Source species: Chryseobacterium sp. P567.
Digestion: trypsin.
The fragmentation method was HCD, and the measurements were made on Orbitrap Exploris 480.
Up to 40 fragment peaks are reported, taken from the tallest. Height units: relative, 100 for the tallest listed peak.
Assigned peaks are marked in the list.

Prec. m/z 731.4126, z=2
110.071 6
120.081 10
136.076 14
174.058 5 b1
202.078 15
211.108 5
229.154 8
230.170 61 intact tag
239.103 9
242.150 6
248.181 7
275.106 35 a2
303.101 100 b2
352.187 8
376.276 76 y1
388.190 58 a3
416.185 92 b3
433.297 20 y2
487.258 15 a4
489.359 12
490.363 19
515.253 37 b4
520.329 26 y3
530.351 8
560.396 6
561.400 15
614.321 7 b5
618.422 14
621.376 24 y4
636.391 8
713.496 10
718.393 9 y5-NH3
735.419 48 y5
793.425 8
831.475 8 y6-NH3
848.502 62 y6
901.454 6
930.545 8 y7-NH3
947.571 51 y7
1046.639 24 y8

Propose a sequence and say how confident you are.
(+42.01)-MELVVLNTSGK(+229.16)
ID confidence: very high